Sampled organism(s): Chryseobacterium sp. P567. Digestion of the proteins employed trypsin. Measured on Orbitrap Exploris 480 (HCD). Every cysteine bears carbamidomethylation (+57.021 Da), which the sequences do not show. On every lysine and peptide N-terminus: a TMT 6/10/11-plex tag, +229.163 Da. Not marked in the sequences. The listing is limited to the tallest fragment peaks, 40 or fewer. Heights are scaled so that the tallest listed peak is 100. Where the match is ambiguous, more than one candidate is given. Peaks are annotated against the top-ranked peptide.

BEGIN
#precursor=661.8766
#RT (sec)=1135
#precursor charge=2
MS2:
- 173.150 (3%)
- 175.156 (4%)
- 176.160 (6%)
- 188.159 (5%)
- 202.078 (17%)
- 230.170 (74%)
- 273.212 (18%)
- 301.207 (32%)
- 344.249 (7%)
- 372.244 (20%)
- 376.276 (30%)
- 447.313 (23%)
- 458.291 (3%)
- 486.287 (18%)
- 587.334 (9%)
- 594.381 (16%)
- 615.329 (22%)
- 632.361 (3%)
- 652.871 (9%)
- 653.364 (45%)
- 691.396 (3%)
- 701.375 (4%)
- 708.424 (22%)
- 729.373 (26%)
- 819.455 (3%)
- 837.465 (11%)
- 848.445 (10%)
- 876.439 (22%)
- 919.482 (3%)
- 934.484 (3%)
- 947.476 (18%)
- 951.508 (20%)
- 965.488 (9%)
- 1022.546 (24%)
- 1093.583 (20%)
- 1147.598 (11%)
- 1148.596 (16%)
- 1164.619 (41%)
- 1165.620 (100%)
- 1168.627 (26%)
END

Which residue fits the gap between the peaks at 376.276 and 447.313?
Observed difference: 71.037. Matching residue: alanine (A). Residue mass: 71.037.

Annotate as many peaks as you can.
230.170 tag ion
273.212 a(1)
301.207 b(1)
344.249 a(2)
372.244 b(2)
376.276 y(1)
447.313 y(2)
458.291 a(3)
486.287 b(3)
587.334 a(4)
594.381 y(3)
615.329 b(4)
652.871 precursor-H2O 2+
653.364 precursor-NH3 2+
691.396 y(4)-NH3
701.375 a(5)
708.424 y(4)
729.373 b(5)
819.455 y(5)-H2O
837.465 y(5)
848.445 a(6)
876.439 b(6)
919.482 a(7)
934.484 y(6)-NH3
947.476 b(7)
951.508 y(6)
1022.546 y(7)

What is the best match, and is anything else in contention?
AANENFAK, probability 99%